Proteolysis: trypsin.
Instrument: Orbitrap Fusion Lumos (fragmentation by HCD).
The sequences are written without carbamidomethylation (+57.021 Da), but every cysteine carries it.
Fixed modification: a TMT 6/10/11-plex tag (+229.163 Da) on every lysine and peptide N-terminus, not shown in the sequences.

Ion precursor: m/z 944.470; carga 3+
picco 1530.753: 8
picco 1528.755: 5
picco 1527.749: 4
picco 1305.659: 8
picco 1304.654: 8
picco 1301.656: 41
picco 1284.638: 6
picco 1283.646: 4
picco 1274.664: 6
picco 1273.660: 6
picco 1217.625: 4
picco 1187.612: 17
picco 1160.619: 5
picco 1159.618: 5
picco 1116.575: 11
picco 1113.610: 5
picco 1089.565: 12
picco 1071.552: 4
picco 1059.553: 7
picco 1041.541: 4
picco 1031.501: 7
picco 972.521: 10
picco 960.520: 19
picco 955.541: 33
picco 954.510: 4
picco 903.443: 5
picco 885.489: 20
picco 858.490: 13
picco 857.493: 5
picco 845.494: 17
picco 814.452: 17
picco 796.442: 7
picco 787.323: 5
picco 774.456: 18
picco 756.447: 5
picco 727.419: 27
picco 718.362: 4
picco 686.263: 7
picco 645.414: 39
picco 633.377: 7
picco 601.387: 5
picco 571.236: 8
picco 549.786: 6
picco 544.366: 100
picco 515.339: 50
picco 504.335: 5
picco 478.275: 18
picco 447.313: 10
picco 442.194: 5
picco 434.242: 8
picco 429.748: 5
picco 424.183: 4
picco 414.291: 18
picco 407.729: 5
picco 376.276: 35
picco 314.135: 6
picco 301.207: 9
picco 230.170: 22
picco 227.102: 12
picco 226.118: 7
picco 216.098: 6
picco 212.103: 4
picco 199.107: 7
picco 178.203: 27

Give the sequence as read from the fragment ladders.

Converting the precursor at m/z 944.470 (3+) to neutral mass gives 2830.388 Da.

y series from the C-terminal end, starting value H2O + H+ (19.018):
y1 376.276: +357.258 = K(+229.16)
y2 447.313: +71.037 = A
y3 544.366: +97.053 = P
y4 645.414: +101.048 = T
y5 774.456: +129.042 = E
y6 845.494: +71.038 = A
y7 960.520: +115.026 = D
y8 1089.565: +129.045 = E
y9 1217.625: +128.060 = Q
y10 1304.654: +87.029 = S
y12 1530.753: +226.099 = a gap consistent with E + P
Last y ion to whole peptide (MH+): 1300.64 = a stretch that the mass alone does not identify

b series, read from the N-terminus, beginning at a proton (1.007):
b1 301.207: +300.200 = A with the terminal +229.16
b2 414.291: +113.084 = L/I
b3 515.339: +101.048 = T
b5 727.419: +212.080 = a gap consistent with D + P
b6 814.452: +87.033 = S
b7 885.489: +71.037 = A
b8 972.521: +87.032 = S
b9 1059.553: +87.032 = S
b10 1116.575: +57.022 = G
b11 1187.612: +71.037 = A
b12 1301.656: +114.044 = N
b14 1527.749: +226.093 = a gap consistent with E + P

The steps fix ALT[212.080 Da]SASSGAN[226.093 Da]SQEDAETPAK, where a mass stands for residues that they leave open. L = Leu or Ile.

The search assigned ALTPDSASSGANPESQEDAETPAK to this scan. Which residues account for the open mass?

PD accounts for the 212.080 gap (calc. 212.080).
PE accounts for the 226.093 gap (calc. 226.095).
The peptide's calculated mass is 2830.387 Da.

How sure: 99%
Assigned peaks: internal TP at 199.107 | internal NP at 212.103 | internal SQ at 216.098 | internal PE at 227.102 | intact tag at 230.170 | b1 at 301.207 | internal TPD at 314.135 | y1 at 376.276 | b2 at 414.291 | internal PESQ at 442.194 | y2 at 447.313 | b3 at 515.339 | y3 at 544.366 | internal PESQE at 571.236 | y4 at 645.414 | internal PESQED at 686.263 | b5 at 727.419 | y5-H2O at 756.447 | y5 at 774.456 | b6-H2O at 796.442 | b6 at 814.452 | y6 at 845.494 | a7 at 857.493 | b7 at 885.489 | b8-H2O at 954.510 | y7 at 960.520 | b8 at 972.521 | b9-H2O at 1041.541 | b9 at 1059.553 | y8-H2O at 1071.552 | y8 at 1089.565 | b10 at 1116.575 | a11 at 1159.618 | a11 isotope at 1160.619 | b11 at 1187.612 | y9 at 1217.625 | a12 at 1273.660 | a12 isotope at 1274.664 | b12-H2O at 1283.646 | b12-NH3 at 1284.638 | b12 at 1301.656 | y10 at 1304.654 | y10 isotope at 1305.659 | b14 at 1527.749 | b14 isotope at 1528.755 | y12 at 1530.753